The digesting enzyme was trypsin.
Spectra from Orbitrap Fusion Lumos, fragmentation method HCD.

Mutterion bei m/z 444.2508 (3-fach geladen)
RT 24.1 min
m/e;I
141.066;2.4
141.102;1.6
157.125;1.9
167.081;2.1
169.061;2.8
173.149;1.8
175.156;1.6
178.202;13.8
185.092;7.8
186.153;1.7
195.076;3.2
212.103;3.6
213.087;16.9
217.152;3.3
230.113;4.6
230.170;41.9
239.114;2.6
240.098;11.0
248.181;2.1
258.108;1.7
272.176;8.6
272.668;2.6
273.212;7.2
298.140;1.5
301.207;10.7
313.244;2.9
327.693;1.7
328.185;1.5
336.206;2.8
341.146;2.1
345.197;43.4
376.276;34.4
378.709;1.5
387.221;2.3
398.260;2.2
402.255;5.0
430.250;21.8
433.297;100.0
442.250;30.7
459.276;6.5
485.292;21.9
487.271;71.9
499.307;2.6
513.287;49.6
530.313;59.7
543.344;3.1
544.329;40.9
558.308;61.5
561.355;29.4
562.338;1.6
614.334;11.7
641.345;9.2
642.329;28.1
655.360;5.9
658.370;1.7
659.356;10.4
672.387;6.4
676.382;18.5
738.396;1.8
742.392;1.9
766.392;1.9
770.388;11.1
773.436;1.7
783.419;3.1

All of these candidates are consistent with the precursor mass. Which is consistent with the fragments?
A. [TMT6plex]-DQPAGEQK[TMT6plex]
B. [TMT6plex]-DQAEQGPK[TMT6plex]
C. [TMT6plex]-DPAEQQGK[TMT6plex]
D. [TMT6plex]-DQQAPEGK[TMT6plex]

C - [TMT6plex]-DPAEQQGK[TMT6plex].

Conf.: 0.99
Assignments:
433.297,y(2)
513.287,b(3)
345.197,b(1)
230.170,whole tag
544.329,y(3)-17
376.276,y(1)
442.250,b(2)
561.355,y(3)
642.329,b(4)
485.292,a(3)
614.334,a(4)
770.388,b(5)
240.098,internal-EQ-18
672.387,y(4)-17
230.113,internal-EQ-28
217.152,y(2)(2+)
543.344,y(3)-18
272.668,y(3)-17(2+)
742.392,a(5)
258.108,internal-EQ
298.140,internal-PAE